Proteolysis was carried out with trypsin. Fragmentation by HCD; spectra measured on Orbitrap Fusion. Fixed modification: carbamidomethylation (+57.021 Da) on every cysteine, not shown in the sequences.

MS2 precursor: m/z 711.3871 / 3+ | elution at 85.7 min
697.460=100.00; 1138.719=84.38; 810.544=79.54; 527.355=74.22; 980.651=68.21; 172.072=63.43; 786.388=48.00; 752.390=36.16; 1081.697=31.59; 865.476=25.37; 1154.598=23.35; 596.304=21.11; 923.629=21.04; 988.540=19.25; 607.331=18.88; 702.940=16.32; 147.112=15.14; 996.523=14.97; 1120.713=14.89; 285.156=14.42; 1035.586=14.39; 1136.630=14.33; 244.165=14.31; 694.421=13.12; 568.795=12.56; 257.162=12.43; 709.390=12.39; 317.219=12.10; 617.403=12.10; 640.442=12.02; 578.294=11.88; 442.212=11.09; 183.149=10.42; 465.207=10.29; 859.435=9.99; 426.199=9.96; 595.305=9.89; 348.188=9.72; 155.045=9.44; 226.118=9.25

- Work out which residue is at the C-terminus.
  Lysine, K.

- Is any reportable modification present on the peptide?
  Modifications to report: none.

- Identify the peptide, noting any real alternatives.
  RLWNTDPLTGILYQINSK (very high, 99%)

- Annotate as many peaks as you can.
  147.112 (y1), 348.188 (y3), 568.795 (b10-H2O²⁺), 752.390 (y6), 786.388 (b6), 865.476 (y7), 996.523 (b8), 1035.586 (y9), 1136.630 (y10), 1154.598 (b10)

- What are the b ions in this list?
  b6, b8 and b10.

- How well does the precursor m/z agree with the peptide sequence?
  Taking 711.3881 as the calculated m/z, the error equals -1.5 ppm.